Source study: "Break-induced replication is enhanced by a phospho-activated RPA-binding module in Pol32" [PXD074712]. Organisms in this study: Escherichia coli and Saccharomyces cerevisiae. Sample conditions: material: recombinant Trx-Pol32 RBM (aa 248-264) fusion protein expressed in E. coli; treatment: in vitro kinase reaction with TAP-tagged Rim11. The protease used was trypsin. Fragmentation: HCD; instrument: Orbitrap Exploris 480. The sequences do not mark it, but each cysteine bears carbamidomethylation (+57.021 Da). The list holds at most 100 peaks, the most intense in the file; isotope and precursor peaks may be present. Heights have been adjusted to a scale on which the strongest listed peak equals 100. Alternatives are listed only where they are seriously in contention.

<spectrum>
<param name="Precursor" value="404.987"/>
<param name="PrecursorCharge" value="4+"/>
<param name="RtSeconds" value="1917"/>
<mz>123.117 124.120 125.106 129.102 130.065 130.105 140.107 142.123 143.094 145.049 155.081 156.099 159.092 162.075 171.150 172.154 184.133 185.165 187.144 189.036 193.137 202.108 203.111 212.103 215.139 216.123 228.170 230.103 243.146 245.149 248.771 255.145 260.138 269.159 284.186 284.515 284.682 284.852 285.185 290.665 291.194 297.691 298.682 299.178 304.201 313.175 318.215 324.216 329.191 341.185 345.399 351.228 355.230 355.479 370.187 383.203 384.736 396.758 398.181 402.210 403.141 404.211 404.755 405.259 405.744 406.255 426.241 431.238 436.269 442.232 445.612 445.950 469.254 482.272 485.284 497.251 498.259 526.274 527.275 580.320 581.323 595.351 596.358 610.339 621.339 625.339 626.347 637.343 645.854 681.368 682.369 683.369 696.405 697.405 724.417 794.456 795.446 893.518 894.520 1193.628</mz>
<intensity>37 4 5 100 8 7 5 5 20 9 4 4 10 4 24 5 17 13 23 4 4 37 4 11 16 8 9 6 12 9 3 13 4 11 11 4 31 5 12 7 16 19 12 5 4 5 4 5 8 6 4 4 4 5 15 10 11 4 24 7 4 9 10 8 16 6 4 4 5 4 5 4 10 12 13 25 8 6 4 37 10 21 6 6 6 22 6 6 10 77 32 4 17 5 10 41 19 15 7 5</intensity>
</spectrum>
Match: VVKPGGWVITAT[Dehydrated]PGPR (confidence 85%)
Calculated monoisotopic mass: 1615.9198 Da | Matched intensity: 33% | Bond coverage: 9 of 15 | Source protein: 23S rRNA (guanine(745)-N(1))-methyltransferase (rlmA, P36999) | Protein positions: 167-182 | Order not shown by the fragments: V1-K3, G5-W7, G14-R16
Fragment ions:
159.092,imm(W)
171.150,a2
172.154,a2 isotope
212.103,internal PGG
255.145,y5++
290.665,y6++
329.191,y3
341.185,y7++
398.181,internal PGGW
426.241,y4
497.251,internal PGGWV
498.259,internal PGGWV isotope
580.320,y6
581.323,y6 isotope
610.339,internal PGGWVI
637.343,y13-NH3++
645.854,y13++
681.368,y7
682.369,y7 isotope
683.369,y7 2nd isotope
724.417,b7
794.456,y8
893.518,y9
894.520,y9 isotope
1193.628,y12